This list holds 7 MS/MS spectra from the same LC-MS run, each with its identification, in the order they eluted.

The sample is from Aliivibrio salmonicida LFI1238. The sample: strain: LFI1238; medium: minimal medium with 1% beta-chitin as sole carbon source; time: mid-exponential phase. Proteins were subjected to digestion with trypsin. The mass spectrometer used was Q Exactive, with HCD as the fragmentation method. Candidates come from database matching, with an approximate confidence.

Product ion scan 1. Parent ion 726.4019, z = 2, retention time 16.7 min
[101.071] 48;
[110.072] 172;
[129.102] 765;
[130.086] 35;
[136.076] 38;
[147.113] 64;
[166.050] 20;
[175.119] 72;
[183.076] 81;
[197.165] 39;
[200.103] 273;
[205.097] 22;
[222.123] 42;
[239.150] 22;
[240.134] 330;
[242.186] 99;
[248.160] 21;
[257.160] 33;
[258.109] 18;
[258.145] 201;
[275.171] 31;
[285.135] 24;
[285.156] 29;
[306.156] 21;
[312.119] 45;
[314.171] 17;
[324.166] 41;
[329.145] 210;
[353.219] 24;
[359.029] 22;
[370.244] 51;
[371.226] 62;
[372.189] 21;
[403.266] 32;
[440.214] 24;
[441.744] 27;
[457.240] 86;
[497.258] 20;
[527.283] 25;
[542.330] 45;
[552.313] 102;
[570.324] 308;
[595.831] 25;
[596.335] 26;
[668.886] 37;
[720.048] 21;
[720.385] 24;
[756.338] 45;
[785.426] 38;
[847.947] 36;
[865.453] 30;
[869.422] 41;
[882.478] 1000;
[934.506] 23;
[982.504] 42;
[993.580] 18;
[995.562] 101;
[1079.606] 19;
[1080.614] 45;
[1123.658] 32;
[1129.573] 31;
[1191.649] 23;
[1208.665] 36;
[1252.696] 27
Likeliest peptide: AQEKIPGGVNSPVR
Chance of being right: 90%
Chemical formula: C62H106N20O20
Mass error: +0.0 ppm
Matched intensity: 62%
Source protein: Glutamate-1-semialdehyde 2,1-aminomutase (hemL, B6EL04)
Residues: 11-24
Neutral mass: 1450.789 Da
Ions assigned:
- 175.119: y1 +R
- 785.426: y8
- 882.478: y9 +P
- 441.744: y9 2+
- 995.562: y10 +I
- 1123.658: y11 +K
- 1252.696: y12 +E
- 200.103: b2 +AQ
- 329.145: b3 +E
- 457.240: b4 +K
- 570.324: b5 +I
- 257.160: y2-NH3
- 865.453: y9-NH3
- 183.076: b2-NH3
- 312.119: b3-NH3
- 440.214: b4-NH3
- 552.313: b5-H2O
- 542.330: a5
- 240.134: internal EK-H2O
- 242.186: internal KI
- 258.109: internal QE
- 258.145: internal EK
- 353.219: internal EKI-H2O
- 371.226: internal EKI
- 101.071: Imm-Q

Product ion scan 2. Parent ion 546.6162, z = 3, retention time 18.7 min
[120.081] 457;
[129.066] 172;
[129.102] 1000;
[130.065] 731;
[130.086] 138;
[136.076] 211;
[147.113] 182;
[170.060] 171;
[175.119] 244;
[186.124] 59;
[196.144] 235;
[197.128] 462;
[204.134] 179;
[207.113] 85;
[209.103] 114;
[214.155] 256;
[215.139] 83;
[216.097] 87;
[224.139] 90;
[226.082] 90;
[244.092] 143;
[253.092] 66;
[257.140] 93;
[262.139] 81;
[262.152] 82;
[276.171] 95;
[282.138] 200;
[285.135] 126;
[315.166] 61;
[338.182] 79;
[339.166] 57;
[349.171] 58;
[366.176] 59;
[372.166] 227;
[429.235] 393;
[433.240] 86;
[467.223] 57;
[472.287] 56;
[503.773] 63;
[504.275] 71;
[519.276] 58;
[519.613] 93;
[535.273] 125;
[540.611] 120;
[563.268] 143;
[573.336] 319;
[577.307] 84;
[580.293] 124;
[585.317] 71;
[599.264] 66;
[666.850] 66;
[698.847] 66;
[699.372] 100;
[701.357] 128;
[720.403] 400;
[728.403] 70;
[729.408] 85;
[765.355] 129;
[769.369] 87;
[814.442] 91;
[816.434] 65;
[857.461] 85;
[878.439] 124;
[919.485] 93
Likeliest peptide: QINEFKLGM[+15.9949]QTQGK
Chance of being right: 99%
Chemical formula: C70H116N20O23S
Mass error: +1.5 ppm
Matched intensity: 36%
Source protein: Cytochrome c (VSAL_I0229, B6EPL0)
Residues: 61-74
Neutral mass: 1636.827 Da
Ions assigned:
- 147.113: y1 +K
- 204.134: y2 +G
- 433.240: y4 +TQ
- 765.355: y7 +GM[+15.9949]Q
- 878.439: y8 +L
- 503.773: y9 2+ +K
- 577.307: y10 2+ +F
- 698.847: y12 2+ +NE
- 129.102: y1-H2O
- 130.086: y1-NH3
- 186.124: y2-H2O
- 315.166: y3-NH3
- 701.357: y7-CH4SO
- 814.442: y8-CH4SO
- 666.850: y12-CH4SO 2+
- 224.139: b2-H2O
- 338.182: b3-H2O
- 339.166: b3-NH3
- 467.223: b4-H2O
- 214.155: a2
- 540.611: precursor-H2O 3+
- 120.081: Imm-F
- 504.275: y9 2+ M+1

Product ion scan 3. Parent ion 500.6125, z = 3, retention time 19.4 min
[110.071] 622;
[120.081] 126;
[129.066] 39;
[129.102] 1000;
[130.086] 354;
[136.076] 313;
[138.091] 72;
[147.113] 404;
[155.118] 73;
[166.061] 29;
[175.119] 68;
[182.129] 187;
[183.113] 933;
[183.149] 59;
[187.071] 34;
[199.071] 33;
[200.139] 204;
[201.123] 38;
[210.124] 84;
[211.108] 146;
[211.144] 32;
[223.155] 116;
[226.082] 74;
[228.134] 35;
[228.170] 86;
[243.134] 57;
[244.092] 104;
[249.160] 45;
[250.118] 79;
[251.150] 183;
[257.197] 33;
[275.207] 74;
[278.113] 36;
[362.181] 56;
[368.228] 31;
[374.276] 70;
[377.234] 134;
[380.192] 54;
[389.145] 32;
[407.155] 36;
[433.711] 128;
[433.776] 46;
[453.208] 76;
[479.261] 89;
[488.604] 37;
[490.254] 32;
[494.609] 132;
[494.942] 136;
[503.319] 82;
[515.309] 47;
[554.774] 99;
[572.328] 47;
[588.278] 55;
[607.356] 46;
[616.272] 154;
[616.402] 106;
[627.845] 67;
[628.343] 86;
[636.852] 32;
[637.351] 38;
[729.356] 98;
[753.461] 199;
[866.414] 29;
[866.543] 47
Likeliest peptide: QVENYIHIEVKK
Chance of being right: 99%
Chemical formula: C68H110N18O20
Mass error: +0.9 ppm
Matched intensity: 76%
Source protein: Heme binding protein (VSAL_II1013, B6ESS0)
Residues: 96-107
Neutral mass: 1498.816 Da
Ions assigned:
- 147.113: y1 +K
- 275.207: y2 +K
- 374.276: y3 +V
- 503.319: y4 +E
- 616.402: y5 +I
- 753.461: y6 +H
- 377.234: y6 2+
- 866.543: y7 +I
- 433.776: y7 2+
- 515.309: y8 2+ +Y
- 572.328: y9 2+ +N
- 636.852: y10 2+ +E
- 228.134: b2 +QV
- 129.102: y1-H2O
- 130.086: y1-NH3
- 257.197: y2-H2O
- 368.228: y6-H2O 2+
- 627.845: y10-H2O 2+
- 210.124: b2-H2O
- 211.108: b2-NH3
- 453.208: b4-H2O
- 616.272: b5-H2O
- 729.356: b6-H2O
- 866.414: b7-H2O
- 433.711: b7-H2O 2+
- 490.254: b8-H2O 2+
- 554.774: b9-H2O 2+
- 200.139: a2
- 494.609: precursor-H2O 3+
- 223.155: internal IH-CO
- 226.082: internal EN-H2O
- 228.170: internal VK
- 243.134: internal IE
- 244.092: internal EN
- 250.118: internal NY-CO
- 251.150: internal IH
- 278.113: internal NY
- 362.181: internal HIE-H2O
- 380.192: internal HIE
- 389.145: internal ENY-H2O
- 407.155: internal ENY
- 479.261: internal HIEV
- 110.071: Imm-H
- 136.076: Imm-Y
- 494.942: precursor-H2O 3+ M+1
- 628.343: y10-H2O 2+ M+1
- 637.351: y10 2+ M+1

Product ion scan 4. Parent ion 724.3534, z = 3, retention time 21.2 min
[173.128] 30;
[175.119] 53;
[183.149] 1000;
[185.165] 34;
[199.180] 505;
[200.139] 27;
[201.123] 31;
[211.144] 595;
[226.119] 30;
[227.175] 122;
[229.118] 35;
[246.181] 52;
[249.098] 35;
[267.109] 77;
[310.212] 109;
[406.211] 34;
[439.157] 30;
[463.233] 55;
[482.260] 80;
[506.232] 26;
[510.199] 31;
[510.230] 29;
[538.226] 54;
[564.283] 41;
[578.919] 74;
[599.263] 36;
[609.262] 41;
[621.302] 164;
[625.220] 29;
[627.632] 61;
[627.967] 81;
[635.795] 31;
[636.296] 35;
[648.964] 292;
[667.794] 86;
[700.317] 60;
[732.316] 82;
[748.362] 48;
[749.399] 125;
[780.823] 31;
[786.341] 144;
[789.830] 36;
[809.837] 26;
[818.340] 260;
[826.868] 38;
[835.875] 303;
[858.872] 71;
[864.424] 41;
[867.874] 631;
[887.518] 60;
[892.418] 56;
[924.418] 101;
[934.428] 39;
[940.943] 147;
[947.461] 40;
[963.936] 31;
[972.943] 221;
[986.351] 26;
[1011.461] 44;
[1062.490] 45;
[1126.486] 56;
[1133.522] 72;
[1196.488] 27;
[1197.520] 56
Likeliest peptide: LIPIVGDEHADM[+15.9949]DKGTGC[+57.0215]VK
Chance of being right: 99%
Chemical formula: C91H151N25O32S2
Mass error: -0.7 ppm
Matched intensity: 87%
Source protein: Valine--tRNA ligase (valS, B6EMT0)
Residues: 258-277
Neutral mass: 2170.038 Da
Ions assigned:
- 246.181: y2 +VK
- 406.211: y3 +C[+57.0215]
- 463.233: y4 +G
- 564.283: y5 +T
- 621.302: y6 +G
- 749.399: y7 +K
- 864.424: y8 +D
- 1011.461: y9 +M[+15.9949]
- 506.232: y9 2+
- 1126.486: y10 +D
- 1197.520: y11 +A
- 599.263: y11 2+
- 667.794: y12 2+ +H
- 732.316: y13 2+ +E
- 789.830: y14 2+ +D
- 818.340: y15 2+ +G
- 867.874: y16 2+ +V
- 924.418: y17 2+ +I
- 972.943: y18 2+ +P
- 648.964: y18 3+
- 227.175: b2 +LI
- 947.461: y9-CH4SO
- 1062.490: y10-CH4SO
- 1133.522: y11-CH4SO
- 635.795: y12-CH4SO 2+
- 700.317: y13-CH4SO 2+
- 780.823: y14-H2O 2+
- 786.341: y15-CH4SO 2+
- 835.875: y16-CH4SO 2+
- 858.872: y16-H2O 2+
- 892.418: y17-CH4SO 2+
- 940.943: y18-CH4SO 2+
- 963.936: y18-H2O 2+
- 199.180: a2
- 183.149: internal IP-CO
- 211.144: internal IP
- 249.098: internal EH-H2O
- 267.109: internal EH
- 310.212: internal PIV
- 439.157: internal GDEH
- 482.260: internal PIVGD
- 636.296: y12-CH4SO 2+ M+1

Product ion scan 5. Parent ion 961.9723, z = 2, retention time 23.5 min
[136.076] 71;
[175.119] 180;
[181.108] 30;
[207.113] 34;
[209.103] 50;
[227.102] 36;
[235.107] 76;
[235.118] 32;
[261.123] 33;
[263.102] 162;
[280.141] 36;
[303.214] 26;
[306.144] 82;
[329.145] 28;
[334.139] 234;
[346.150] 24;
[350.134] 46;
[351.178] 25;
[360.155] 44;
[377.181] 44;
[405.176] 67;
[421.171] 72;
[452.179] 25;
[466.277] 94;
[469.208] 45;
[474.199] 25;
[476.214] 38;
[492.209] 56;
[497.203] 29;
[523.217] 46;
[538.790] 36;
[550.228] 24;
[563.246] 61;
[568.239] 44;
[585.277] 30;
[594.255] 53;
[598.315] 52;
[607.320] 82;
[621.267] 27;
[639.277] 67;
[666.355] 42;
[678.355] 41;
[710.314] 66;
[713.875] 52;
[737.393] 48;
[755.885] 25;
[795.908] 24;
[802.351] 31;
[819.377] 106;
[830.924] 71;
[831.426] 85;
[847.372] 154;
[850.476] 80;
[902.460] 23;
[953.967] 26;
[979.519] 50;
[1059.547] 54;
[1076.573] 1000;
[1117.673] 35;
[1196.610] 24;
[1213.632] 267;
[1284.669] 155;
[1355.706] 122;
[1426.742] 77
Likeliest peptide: FDAYAAAHPELAAEYKR
Chance of being right: 99%
Chemical formula: C88H127N23O26
Mass error: -1.2 ppm
Matched intensity: 85%
Source protein: Transketolase (tktA, B6EMW0)
Residues: 311-327
Neutral mass: 1921.930 Da
Ions assigned:
- 175.119: y1 +R
- 303.214: y2 +K
- 466.277: y3 +Y
- 666.355: y5 +AE
- 737.393: y6 +A
- 850.476: y7 +L
- 979.519: y8 +E
- 1076.573: y9 +P
- 538.790: y9 2+
- 1213.632: y10 +H
- 607.320: y10 2+
- 1284.669: y11 +A
- 1355.706: y12 +A
- 678.355: y12 2+
- 1426.742: y13 +A
- 713.875: y13 2+
- 830.924: y15 2+ +AY
- 263.102: b2 +FD
- 334.139: b3 +A
- 497.203: b4 +Y
- 568.239: b5 +A
- 639.277: b6 +A
- 710.314: b7 +A
- 847.372: b8 +H
- 1059.547: y9-NH3
- 1196.610: y10-NH3
- 598.315: y10-H2O 2+
- 550.228: b5-H2O
- 621.267: b6-H2O
- 235.107: a2
- 306.144: a3
- 469.208: a4
- 819.377: a8
- 181.108: internal AH-CO
- 209.103: internal AH
- 227.102: internal PE
- 235.118: internal HP
- 280.141: internal AAH
- 350.134: internal DAY
- 351.178: internal AAAH
- 377.181: internal AYAA
- 421.171: internal DAYA
- 136.076: Imm-Y
- 831.426: y15 2+ M+1

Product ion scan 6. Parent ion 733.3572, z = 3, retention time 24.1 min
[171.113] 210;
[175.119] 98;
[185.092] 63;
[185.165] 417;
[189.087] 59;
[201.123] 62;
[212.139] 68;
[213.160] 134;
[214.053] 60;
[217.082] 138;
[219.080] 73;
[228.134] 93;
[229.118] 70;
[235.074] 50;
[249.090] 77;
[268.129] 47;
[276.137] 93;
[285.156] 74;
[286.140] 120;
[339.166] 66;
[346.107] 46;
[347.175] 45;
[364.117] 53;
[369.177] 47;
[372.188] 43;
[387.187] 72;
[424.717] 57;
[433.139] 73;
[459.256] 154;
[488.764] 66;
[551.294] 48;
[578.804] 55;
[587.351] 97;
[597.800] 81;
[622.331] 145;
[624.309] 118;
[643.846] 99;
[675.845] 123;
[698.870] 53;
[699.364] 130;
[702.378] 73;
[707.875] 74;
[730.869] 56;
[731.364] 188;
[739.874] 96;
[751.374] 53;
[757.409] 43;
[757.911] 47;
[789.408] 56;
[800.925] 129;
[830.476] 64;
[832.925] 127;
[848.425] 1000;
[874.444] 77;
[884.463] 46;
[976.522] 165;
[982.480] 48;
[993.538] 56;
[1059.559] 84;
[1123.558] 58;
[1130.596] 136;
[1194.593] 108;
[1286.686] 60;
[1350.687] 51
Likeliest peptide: GLDTM[+15.9949]SVQGVAM[+15.9949]KPEATQFR
Chance of being right: 99%
Chemical formula: C92H152N26O32S2
Mass error: -0.4 ppm
Matched intensity: 72%
Source protein: Lipoprotein (VSAL_I1297, B6EK32)
Residues: 103-122
Neutral mass: 2197.050 Da
Ions assigned:
- 175.119: y1 +R
- 551.294: y4 +TQF
- 622.331: y5 +A
- 751.374: y6 +E
- 848.425: y7 +P
- 424.717: y7 2+
- 976.522: y8 +K
- 488.764: y8 2+
- 1123.558: y9 +M[+15.9949]
- 1194.593: y10 +A
- 597.800: y10 2+
- 1350.687: y12 +GV
- 675.845: y12 2+
- 739.874: y13 2+ +Q
- 789.408: y14 2+ +V
- 832.925: y15 2+ +S
- 171.113: b2 +GL
- 286.140: b3 +D
- 387.187: b4 +T
- 1059.559: y9-CH4SO
- 1130.596: y10-CH4SO
- 1286.686: y12-CH4SO
- 643.846: y12-CH4SO 2+
- 707.875: y13-CH4SO 2+
- 730.869: y13-H2O 2+
- 731.364: y13-NH3 2+
- 757.409: y14-CH4SO 2+
- 800.925: y15-CH4SO 2+
- 268.129: b3-H2O
- 369.177: b4-H2O
- 189.087: internal DT-CO
- 201.123: internal LD-CO
- 217.082: internal DT
- 219.080: internal AM[+15.9949]
- 228.134: internal VQ
- 229.118: internal LD
- 235.074: internal M[+15.9949]S
- 249.090: internal TM[+15.9949]
- 276.137: internal M[+15.9949]K
- 285.156: internal VQG
- 346.107: internal DTM[+15.9949]-H2O
- 347.175: internal AM[+15.9949]K
- 364.117: internal DTM[+15.9949]
- 372.188: internal SVQG
- 757.911: y14-CH4SO 2+ M+1
Further peaks fit a co-eluting peptide: IVETTDIHTNLM[+15.9949]DYDYYKDKPSQK/4 at m/z 734.10, with b2 213.160, y4 459.256, y5 587.351, y6 702.378, y7 830.476, y8 993.538

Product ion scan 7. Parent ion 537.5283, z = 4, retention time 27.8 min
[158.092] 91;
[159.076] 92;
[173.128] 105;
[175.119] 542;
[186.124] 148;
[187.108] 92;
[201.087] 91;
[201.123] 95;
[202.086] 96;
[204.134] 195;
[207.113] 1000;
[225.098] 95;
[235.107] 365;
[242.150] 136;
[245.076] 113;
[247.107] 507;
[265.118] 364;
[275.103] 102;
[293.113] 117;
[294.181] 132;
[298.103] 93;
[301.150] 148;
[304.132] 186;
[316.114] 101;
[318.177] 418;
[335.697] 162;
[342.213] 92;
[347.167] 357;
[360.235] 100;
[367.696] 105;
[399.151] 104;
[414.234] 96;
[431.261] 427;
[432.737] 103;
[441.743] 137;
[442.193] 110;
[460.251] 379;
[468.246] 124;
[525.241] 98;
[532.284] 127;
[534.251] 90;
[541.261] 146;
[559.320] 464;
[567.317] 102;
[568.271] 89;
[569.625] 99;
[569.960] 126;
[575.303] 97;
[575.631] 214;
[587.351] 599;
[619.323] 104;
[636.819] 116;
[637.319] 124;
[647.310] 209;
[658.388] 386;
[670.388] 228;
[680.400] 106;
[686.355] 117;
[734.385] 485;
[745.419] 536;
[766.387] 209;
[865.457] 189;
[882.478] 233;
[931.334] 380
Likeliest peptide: EYLQGGKVDFQHSVVIGDR
Chance of being right: 99%
Chemical formula: C95H147N27O30
Mass error: +1.6 ppm
Matched intensity: 34%
Source protein: Histidine biosynthesis bifunctional protein HisB (hisB, B6EJ90)
Residues: 115-133
Neutral mass: 2146.084 Da
Ions assigned:
- 175.119: y1 +R
- 347.167: y3 +GD
- 460.251: y4 +I
- 559.320: y5 +V
- 658.388: y6 +V
- 745.419: y7 +S
- 882.478: y8 +H
- 441.743: y8 2+
- 636.819: y11 2+ +DFQ
- 686.355: y12 2+ +V
- 293.113: b2 +EY
- 534.251: b4 +LQ
- 158.092: y1-NH3
- 865.457: y8-NH3
- 432.737: y8-H2O 2+
- 275.103: b2-H2O
- 265.118: a2
- 342.213: internal GGKV
- 637.319: y11 2+ M+1
Further peaks fit a co-eluting peptide: AYEDAETVM[+15.9949]GVINGK/3 at m/z 538.26, with y2 204.134, b2 235.107, y3 318.177, y4 431.261, y6 587.351, y7 734.385